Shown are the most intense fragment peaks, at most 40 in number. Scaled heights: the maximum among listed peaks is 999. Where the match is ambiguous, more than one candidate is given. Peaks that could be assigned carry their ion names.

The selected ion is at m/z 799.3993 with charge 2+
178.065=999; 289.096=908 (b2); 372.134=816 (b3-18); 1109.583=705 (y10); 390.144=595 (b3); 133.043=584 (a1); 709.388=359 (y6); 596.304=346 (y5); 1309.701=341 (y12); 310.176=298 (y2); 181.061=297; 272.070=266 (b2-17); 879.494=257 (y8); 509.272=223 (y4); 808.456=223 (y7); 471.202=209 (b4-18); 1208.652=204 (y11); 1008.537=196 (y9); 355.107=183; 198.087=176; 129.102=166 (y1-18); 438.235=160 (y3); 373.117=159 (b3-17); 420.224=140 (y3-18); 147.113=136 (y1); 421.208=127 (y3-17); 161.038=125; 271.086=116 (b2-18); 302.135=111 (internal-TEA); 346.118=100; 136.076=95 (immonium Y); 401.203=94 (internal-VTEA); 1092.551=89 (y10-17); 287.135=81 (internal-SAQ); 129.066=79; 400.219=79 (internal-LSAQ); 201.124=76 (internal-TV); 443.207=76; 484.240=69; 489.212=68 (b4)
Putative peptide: C[Carbamidomethyl]QTVTEAVLSAQYK
Probability correct: 0.99
Modified residues: carbamidomethylation on C1 | Molecular formula: C68H112N18O24S | Precursor mass error: +1.4 ppm | Matched intensity: 80% | Bonds covered: 12 of 13 | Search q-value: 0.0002 | Residues the ladder does not order: C1-Q2

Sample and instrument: The digestion used trypsin. The instrument was Q Exactive.